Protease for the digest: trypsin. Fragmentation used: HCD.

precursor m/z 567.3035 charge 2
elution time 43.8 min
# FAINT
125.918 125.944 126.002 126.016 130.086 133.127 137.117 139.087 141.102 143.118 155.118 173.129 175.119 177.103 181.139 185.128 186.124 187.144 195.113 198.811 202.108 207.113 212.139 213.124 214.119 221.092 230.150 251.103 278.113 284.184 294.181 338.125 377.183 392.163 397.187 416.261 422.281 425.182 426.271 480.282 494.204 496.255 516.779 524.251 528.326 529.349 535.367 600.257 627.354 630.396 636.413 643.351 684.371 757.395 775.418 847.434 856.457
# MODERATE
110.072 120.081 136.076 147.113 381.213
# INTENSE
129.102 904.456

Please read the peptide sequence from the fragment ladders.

The precursor is at m/z 567.3035, its charge is 2+, and its neutral mass is 1132.592 Da.

y ions: C-terminus first, starting mass water plus a proton (19.018):
y1 147.113: +128.095 = K
y2 294.181: +147.068 = F
y3 381.213: +87.032 = S
y4 480.282: +99.069 = V
y5 627.354: +147.072 = F
y6 684.371: +57.017 = G
y7 847.434: +163.063 = Y
y8 904.456: +57.022 = G
Interval from the last y ion to the full peptide (MH+): 229.14 = maybe K + T; order not shown

Sequence with mass gaps: <229.14>GYGFVSFK.

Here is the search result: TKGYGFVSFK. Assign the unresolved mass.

Gap 229.14 -> TK (229.143)
Its calculated mass is 1132.592 Da, and the precursor gives 1132.592.

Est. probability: 99%
Identified fragments: immonium F = 120.081, y1-H2O = 129.102, y1-NH3 = 130.086, immonium Y = 136.076, y1 = 147.113, b2-H2O = 212.139, b2-NH3 = 213.124, b2 = 230.150, internal GYG = 278.113, y2 = 294.181, y3 = 381.213, internal GYGF = 425.182, y4 = 480.282, y9^2 = 516.779, y5 = 627.354, y6 = 684.371, y7 = 847.434, y8 = 904.456